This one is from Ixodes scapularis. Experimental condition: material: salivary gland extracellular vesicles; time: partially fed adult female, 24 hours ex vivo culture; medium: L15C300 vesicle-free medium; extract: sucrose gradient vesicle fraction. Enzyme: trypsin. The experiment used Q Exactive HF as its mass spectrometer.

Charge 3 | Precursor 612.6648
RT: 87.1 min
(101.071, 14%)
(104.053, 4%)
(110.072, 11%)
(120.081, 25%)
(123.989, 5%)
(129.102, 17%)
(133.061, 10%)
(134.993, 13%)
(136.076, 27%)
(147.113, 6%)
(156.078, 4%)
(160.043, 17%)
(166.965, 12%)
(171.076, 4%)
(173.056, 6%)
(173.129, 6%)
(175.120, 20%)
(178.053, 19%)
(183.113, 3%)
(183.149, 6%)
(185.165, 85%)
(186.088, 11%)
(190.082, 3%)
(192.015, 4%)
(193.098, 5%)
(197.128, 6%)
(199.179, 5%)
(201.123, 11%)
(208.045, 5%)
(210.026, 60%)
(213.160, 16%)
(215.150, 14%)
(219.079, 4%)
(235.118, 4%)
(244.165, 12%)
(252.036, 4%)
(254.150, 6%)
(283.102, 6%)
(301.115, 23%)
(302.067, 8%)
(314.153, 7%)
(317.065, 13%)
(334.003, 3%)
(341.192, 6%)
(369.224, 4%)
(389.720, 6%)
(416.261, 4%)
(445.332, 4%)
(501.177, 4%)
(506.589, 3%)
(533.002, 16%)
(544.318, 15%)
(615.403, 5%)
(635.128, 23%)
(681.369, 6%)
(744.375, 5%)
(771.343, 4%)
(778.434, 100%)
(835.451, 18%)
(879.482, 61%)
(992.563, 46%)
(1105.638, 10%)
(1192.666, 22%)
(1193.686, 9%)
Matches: {"LVDGQMSLITPHQQLR": 0.99}
Modified residues: none | Error: +0.1 ppm | Share of listed intensity explained: 54% | Bond coverage: 10 of 15 | From protein: Uncharacterized protein (IscW_ISCW009032, B7Q381) | Protein positions: 2371-2386 | Organism: Ixodes scapularis | Measured neutral mass: 1834.973 Da
Fragment assignments:
101.071 → Q immonium
104.053 → M immonium
110.072 → H immonium
173.056 → internal DG
173.129 → internal SL-CO
175.120 → y1
183.113 → internal SL-H2O
185.165 → a2
186.088 → internal GQ
201.123 → internal SL
213.160 → b2
219.079 → internal MS
235.118 → internal PH
301.115 → internal DGQ
341.192 → y5^2+
389.720 → y6^2+
416.261 → y3
544.318 → y4
681.369 → y5
778.434 → y6
879.482 → y7
992.563 → y8
1105.638 → y9
1192.666 → y10